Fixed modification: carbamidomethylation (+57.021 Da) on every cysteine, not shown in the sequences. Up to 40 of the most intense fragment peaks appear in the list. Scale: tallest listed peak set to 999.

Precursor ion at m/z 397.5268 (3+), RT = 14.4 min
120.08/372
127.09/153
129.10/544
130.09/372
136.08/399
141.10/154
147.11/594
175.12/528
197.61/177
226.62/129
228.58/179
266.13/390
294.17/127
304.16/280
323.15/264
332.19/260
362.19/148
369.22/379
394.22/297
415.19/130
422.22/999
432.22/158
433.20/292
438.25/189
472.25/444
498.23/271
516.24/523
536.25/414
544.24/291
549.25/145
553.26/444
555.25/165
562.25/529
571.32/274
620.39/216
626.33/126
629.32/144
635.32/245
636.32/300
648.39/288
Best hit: ERETLEEER (confidence 0.99)
Molecular formula: C47H79N15O21
Calculated monoisotopic mass: 1189.5575 Da
Share of listed intensity explained: 24%
Cleavages seen: 6 of 8
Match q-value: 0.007
From protein: Centrobin (CNTROB, Q8N137)
Organism: Homo sapiens
Neutral mass: 1189.559 Da
Peaks accounted for:
120.08/372 "unassigned"
127.09/153 "unassigned"
129.10/544 "unassigned"
130.09/372 "unassigned"
136.08/399 "unassigned"
141.10/154 "unassigned"
147.11/594 "unassigned"
175.12/528 "y1"
197.61/177 "unassigned"
226.62/129 "unassigned"
228.58/179 "unassigned"
266.13/390 "unassigned"
294.17/127 "unassigned"
304.16/280 "y2"
323.15/264 "unassigned"
332.19/260 "unassigned"
362.19/148 "unassigned"
369.22/379 "unassigned"
394.22/297 "unassigned"
415.19/130 "b3"
422.22/999 "unassigned"
432.22/158 "unassigned"
433.20/292 "y3"
438.25/189 "unassigned"
472.25/444 "unassigned"
498.23/271 "b4-H2O"
516.24/523 "b4"
536.25/414 "unassigned"
544.24/291 "y4-H2O"
549.25/145 "unassigned"
553.26/444 "unassigned"
555.25/165 "unassigned"
562.25/529 "y4"
571.32/274 "unassigned"
620.39/216 "unassigned"
626.33/126 "unassigned"
629.32/144 "b5"
635.32/245 "unassigned"
636.32/300 "unassigned"
648.39/288 "unassigned"

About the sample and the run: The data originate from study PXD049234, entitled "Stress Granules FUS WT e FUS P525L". In terms of species, the sample is from Homo sapiens. The sample: material: stress granule immunoprecipitate; genotype: FUS P525L; treatment: anti-GFP pull-down (GFP-G3BP1); stress: sodium arsenite 0.5 mM. The proteins underwent trypsin digestion. Which instrument and fragmentation? Orbitrap Exploris 480 and HCD.